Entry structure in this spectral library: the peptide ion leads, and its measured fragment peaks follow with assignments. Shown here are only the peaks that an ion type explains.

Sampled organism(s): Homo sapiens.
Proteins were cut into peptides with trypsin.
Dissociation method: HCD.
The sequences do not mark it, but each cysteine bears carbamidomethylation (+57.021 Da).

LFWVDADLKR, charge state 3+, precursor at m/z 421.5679
1. 120.081 | 922 = imm F
2. 159.077 | 27 = int DA-CO
3. 159.091 | 511 = imm W
4. 175.118 | 233 = y1
5. 187.071 | 18 = int DA
6. 187.106 | 19 = int VD-CO
7. 208.652 | 91 = y3^2
8. 215.102 | 19 = int VD
9. 233.164 | 593 = a2
10. 258.159 | 430 = int WV-CO
11. 261.159 | 90 = b2
12. 286.153 | 72 = int WV
13. 286.185 | 30 = y2-NH3
14. 301.684 | 82 = y5^2
15. 302.096 | 32 = int DAD
16. 303.212 | 89 = y2
17. 306.159 | 162 = int FW-CO
18. 334.155 | 192 = int FW
19. 359.199 | 61 = y6^2
20. 399.267 | 20 = y3-NH3
21. 401.180 | 35 = int WVD
22. 408.732 | 109 = y7^2
23. 416.298 | 267 = y3
24. 493.259 | 204 = y8-NH3^2
25. 501.771 | 107 = y8^2
26. 531.323 | 124 = y4
27. 575.306 | 26 = y9^2
28. 602.359 | 380 = y5
29. 699.381 | 19 = y6-H2O
30. 700.361 | 34 = y6-NH3
31. 717.386 | 999 = y6
32. 816.455 | 593 = y7
33. 1002.539 | 19 = y8
Confidence: 99%

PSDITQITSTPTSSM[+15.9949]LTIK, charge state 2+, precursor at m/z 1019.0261
1. 147.113 | 69 = y1
2. 157.098 | 42 = a2
3. 185.092 | 87 = b2
4. 201.124 | 44 = int DI-CO
5. 215.140 | 38 = int IT
6. 229.119 | 38 = int DI
7. 230.114 | 116 = int TQ
8. 260.198 | 38 = y2
9. 282.109 | 142 = b3-H2O
10. 300.119 | 999 = b3
11. 325.187 | 42 = int ITQ-H2O
12. 343.197 | 106 = int ITQ
13. 361.245 | 58 = y3
14. 385.209 | 435 = a4
15. 413.203 | 365 = b4
16. 474.328 | 70 = y4
17. 486.256 | 61 = a5
18. 496.240 | 204 = b5-H2O
19. 514.251 | 199 = b5
20. 557.365 | 46 = y5-CH4SO
21. 614.315 | 40 = a6
22. 621.368 | 48 = y5
23. 624.299 | 142 = b6-H2O
24. 633.290 | 41 = int PTSSM[+15.9949]L
25. 642.309 | 282 = b6
26. 644.398 | 41 = y6-CH4SO
27. 708.396 | 46 = y6
28. 727.400 | 67 = a7
29. 731.430 | 47 = y7-CH4SO
30. 737.381 | 59 = b7-H2O
31. 755.394 | 146 = b7
32. 838.431 | 51 = b8-H2O
33. 929.533 | 252 = y9-CH4SO
34. 993.530 | 287 = y9
35. 1030.580 | 67 = y10-CH4SO
36. 1094.576 | 71 = y10
37. 1117.609 | 110 = y11-CH4SO
38. 1181.610 | 105 = y11
39. 1218.659 | 282 = y12-CH4SO
40. 1282.658 | 286 = y12
41. 1331.745 | 121 = y13-CH4SO
42. 1395.740 | 134 = y13
43. 1459.805 | 39 = y14-CH4SO
44. 1460.805 | 51 = y14-CH4SO isotope
45. 1523.795 | 38 = y14
46. 1524.797 | 39 = y14 isotope
47. 1560.849 | 82 = y15-CH4SO
48. 1624.844 | 77 = y15
49. 1625.854 | 85 = y15 isotope
Confidence: 99%

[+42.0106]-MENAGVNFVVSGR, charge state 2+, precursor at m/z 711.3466
1. 102.055 | 211 = imm E
2. 120.081 | 113 = imm F
3. 146.063 | 249 = a1
4. 158.092 | 102 = y1-NH3
5. 174.058 | 294 = b1
6. 175.118 | 97 = y1
7. 186.087 | 67 = int NA
8. 216.098 | 87 = int EN-CO
9. 226.082 | 89 = int EN-H2O
10. 232.142 | 68 = y2
11. 244.093 | 322 = int EN
12. 303.101 | 275 = b2
13. 319.173 | 438 = y3
14. 417.146 | 494 = b3
15. 418.240 | 345 = y4
16. 488.179 | 359 = b4
17. 517.309 | 133 = y5
18. 545.200 | 111 = b5
19. 664.378 | 114 = y6
20. 702.840 | 78 = precursor-NH3^2
21. 778.419 | 769 = y7
22. 877.492 | 82 = y8
23. 934.510 | 999 = y9
24. 1119.584 | 130 = y11
Confidence: 99%